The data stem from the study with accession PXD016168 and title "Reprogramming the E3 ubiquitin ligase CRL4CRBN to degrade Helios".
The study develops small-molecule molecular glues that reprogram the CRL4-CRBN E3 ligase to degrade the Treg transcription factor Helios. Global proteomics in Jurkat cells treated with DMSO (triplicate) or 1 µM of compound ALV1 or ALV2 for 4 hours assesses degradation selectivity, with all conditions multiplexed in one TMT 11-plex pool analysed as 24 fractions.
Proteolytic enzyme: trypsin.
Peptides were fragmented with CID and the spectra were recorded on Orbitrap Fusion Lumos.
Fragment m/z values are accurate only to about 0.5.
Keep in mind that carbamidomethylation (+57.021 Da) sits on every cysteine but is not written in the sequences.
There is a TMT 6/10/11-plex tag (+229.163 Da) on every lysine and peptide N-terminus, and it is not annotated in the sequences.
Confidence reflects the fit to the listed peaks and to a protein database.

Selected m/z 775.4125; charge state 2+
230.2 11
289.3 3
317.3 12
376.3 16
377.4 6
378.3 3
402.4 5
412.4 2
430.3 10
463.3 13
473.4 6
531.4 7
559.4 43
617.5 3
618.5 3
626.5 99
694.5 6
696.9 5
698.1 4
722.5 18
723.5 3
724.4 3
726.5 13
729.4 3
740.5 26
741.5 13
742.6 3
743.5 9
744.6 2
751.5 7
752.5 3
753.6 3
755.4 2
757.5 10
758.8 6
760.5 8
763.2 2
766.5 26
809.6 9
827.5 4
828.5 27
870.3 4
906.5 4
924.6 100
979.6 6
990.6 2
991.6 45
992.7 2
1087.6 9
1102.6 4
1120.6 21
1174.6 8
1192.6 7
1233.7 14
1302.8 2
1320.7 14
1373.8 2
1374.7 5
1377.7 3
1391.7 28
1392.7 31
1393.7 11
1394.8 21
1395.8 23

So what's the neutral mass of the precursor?
Neutral mass = 2 × (m/z − 1.00728) = 1548.810 Da.

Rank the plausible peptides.
SLEYSDYSK - confident

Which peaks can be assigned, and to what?
289.3 = a1 | 317.3 = b1 | 376.3 = y1 | 377.4 = y1 isotope | 402.4 = a2 | 412.4 = b2-H2O | 430.3 = b2 | 463.3 = y2 | 531.4 = a3 | 559.4 = b3 | 617.5 = y8²⁺ | 626.5 = y3 | 694.5 = a4 | 722.5 = b4 | 724.4 = y4-NH3 | 741.5 = y4 | 742.6 = y4 isotope | 766.5 = parent-H2O²⁺ | 809.6 = b5 | 828.5 = y5 | 906.5 = b6-H2O | 924.6 = b6 | 991.6 = y6 | 992.7 = y6 isotope | 1087.6 = b7 | 1102.6 = y7-H2O | 1120.6 = y7 | 1174.6 = b8 | 1233.7 = y8

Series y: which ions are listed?
y1, y2, y3, y4, y5, y6, y7 and y8.

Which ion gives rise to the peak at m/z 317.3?
It is b1 at m/z 317.3: the first residue (S), charge 1+.

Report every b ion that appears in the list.
b1, b2, b3, b4, b5, b6, b7 and b8.